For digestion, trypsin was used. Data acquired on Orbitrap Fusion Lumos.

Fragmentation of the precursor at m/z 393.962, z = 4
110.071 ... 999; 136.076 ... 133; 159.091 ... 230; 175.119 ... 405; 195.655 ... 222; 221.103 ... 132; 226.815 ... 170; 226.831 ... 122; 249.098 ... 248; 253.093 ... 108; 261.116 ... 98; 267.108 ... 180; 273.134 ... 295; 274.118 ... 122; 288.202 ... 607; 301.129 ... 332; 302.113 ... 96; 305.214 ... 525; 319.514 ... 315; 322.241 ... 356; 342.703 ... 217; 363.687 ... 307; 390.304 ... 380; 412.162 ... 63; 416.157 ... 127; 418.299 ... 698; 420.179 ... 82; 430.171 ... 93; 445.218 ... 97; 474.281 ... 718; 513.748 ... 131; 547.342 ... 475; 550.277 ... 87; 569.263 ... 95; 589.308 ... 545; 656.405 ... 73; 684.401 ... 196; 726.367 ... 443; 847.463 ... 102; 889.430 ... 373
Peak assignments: 175.119 y1 +R; 288.202 y2 +L; 474.281 y3 +W; 589.308 y4 +D; 726.367 y5 +H; 363.687 y5++; 889.430 y6 +Y; 445.218 y6++; 513.748 y7++ +H; 418.299 b1 +(+304.21)-I; 547.342 b2 +E; 684.401 b3 +H; 342.703 b3++; 847.463 b4 +Y; 550.277 b6++ +HD; 569.263 y8-H2O++; 390.304 a1; 656.405 a3; 249.098 EH-H2O internal; 253.093 HD internal; 267.108 EH internal; 273.134 HY-CO internal; 274.118 DW-CO internal; 301.129 HY internal; 302.113 DW internal; 412.162 EHY-H2O internal; 416.157 YHD internal; 430.171 EHY internal; 110.071 imm(H); 136.076 imm(Y); 159.091 imm(W); 305.214 intact tag
Matches: {"(+304.21)-IEHYHDWLR": "99%"}
PTMs: a TMTpro tag on the N-terminus
Formula: C67[13C]7H106N18[15N]2O18
Explained intensity: 86%
Cleavages seen: 8 of 8
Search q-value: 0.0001